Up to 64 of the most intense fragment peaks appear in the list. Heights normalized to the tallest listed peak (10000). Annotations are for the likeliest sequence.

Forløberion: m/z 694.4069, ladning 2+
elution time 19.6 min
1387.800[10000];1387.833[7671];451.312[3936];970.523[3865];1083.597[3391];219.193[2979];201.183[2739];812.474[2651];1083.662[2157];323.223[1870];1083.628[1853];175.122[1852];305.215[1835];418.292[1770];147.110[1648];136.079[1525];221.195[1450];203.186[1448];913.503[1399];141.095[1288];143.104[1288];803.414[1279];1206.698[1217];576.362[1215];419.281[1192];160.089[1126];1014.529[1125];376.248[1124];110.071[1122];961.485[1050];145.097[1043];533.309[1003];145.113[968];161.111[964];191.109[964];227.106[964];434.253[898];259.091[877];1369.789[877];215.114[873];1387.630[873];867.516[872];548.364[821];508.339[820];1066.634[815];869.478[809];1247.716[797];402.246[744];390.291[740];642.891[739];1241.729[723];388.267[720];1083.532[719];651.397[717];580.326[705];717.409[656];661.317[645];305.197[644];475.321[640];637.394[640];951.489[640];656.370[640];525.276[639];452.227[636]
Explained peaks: 175.12 -> y1; 402.25 -> y3; 812.47 -> y7; 913.50 -> y8; 970.52 -> y9; 418.29 -> b1; 475.32 -> b2; 576.36 -> b3; 1083.60 -> b8-NH3; 548.36 -> a3
Plausible peptides:
  (+304.21)-IGTPEALNLR	confident
Formula: C54[13C]7H106N17[15N]O18; Monoisotopic mass: 1386.8138 Da; Precursor error: -10.5 ppm; Explained intensity: 19%; From protein: Uncharacterized protein (Ahy_A04g017076, A0A445D9V9); Protein positions: 284-293; Precursor neutral mass: 1386.799 Da; Stretches of unproven order: P4-L7, N8-L9

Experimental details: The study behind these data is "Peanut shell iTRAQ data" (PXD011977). The biological source of the sample is Arachis hypogaea. Experimental condition: run type: fraction series; material: shell; extract: high-pH reversed-phase peptide fraction; itraq channels: mixed treatment conditions. The peptides result from digestion with trypsin. The experiment used TripleTOF 5600 as its mass spectrometer.